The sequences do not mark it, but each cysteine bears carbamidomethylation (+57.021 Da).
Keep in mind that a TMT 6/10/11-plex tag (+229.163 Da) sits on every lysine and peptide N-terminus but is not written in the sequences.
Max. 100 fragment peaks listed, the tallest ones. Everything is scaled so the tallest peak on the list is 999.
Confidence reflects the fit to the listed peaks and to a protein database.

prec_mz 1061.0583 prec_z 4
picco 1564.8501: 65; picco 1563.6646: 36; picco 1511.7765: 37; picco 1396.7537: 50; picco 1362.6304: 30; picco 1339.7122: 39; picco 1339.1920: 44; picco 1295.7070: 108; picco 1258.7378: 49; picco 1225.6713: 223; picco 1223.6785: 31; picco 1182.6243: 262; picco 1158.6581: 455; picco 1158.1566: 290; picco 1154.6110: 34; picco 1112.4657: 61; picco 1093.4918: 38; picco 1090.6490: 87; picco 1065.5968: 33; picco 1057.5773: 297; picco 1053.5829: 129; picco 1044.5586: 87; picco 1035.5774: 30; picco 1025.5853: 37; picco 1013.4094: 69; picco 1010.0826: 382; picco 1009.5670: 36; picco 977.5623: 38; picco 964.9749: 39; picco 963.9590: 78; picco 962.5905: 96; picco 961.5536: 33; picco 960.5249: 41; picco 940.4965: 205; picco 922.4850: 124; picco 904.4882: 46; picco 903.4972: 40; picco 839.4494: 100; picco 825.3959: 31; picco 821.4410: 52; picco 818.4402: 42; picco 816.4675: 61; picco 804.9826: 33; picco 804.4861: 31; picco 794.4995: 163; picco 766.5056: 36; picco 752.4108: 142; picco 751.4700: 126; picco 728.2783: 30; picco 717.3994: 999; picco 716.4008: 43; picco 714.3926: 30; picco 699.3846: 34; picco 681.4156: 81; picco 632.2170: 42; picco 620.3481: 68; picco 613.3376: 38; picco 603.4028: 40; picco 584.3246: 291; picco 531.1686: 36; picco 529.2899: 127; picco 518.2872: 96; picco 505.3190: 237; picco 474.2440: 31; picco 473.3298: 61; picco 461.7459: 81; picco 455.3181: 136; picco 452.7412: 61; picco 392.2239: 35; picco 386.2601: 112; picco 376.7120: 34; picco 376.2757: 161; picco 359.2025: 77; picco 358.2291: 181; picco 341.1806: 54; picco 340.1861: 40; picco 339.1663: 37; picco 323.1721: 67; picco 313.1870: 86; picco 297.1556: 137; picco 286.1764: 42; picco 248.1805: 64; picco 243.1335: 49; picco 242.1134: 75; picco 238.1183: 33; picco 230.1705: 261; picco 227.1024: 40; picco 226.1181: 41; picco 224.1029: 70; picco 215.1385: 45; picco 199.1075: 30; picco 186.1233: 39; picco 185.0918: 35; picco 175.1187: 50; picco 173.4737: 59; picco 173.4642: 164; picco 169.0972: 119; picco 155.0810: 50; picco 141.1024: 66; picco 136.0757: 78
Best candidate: QPEPASTIELTDGDNEPAQPKPELPAPGSVPDEK (almost certain, 99%)
Modified residues: only the fixed ones | Mass error: +1.1 ppm | Explained intensity: 75% | Bond coverage: 24 of 33 | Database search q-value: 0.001 | Protein match: Uncharacterized protein (CTHT_0069290, G0SHA3) | Residues the ladder does not order: P2-E3, P4-A5, G13-E16, P17-A18, P22-L24, P25-A26
Fragment annotation:
| m/z | ion |
|---|---|
| 376.2757 | y1 |
| 505.3190 | y2 |
| 620.3481 | y3 |
| 717.3994 | y4 |
| 359.2025 | y4(2+) |
| 816.4675 | y5 |
| 903.4972 | y6 |
| 960.5249 | y7 |
| 1057.5773 | y8 |
| 529.2899 | y8(2+) |
| 1225.6713 | y10 |
| 613.3376 | y10(2+) |
| 1564.8501 | y13 |
| 961.5536 | y14(2+) |
| 1010.0826 | y15(2+) |
| 716.4008 | y16(3+) |
| 1158.1566 | y18(2+) |
| 358.2291 | b1 |
| 584.3246 | b3 |
| 752.4108 | b5 |
| 839.4494 | b6 |
| 940.4965 | b7 |
| 1053.5829 | b8 |
| 1182.6243 | b9 |
| 1295.7070 | b10 |
| 1396.7537 | b11 |
| 1511.7765 | b12 |
| 1339.1920 | b21(2+) |
| 699.3846 | y4-18 |
| 1065.5968 | y16-17(2+) |
| 821.4410 | b6-18 |
| 922.4850 | b7-18 |
| 1035.5774 | b8-18 |
| 1025.5853 | a8 |
| 141.1024 | internal PA-28 |
| 155.0810 | internal PG |
| 169.0972 | internal PA |
| 199.1075 | internal PE-28 |
| 215.1385 | internal TI |
| 224.1029 | internal PGS-18 |
| 226.1181 | internal QP |
| 227.1024 | internal PE |
| 242.1134 | internal PGS |
| 243.1335 | internal IE |
| 297.1556 | internal PAQ |
| 323.1721 | internal PAPG |
| 340.1861 | internal PEL |
| 341.1806 | internal PGSV |
| 455.3181 | internal PK |
| 681.4156 | internal PKPE |
| 751.4700 | internal PAQPK |
| 794.4995 | internal PKPEL |
| 230.1705 | tag ion |
| 1158.6581 | y18(2+) M+1 |

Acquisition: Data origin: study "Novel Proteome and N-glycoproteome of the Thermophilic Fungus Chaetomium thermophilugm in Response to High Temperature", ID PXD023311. Species of origin: Thermochaetoides thermophila. Digest: trypsin. MS instrument: Q Exactive Plus | fragmentation: HCD.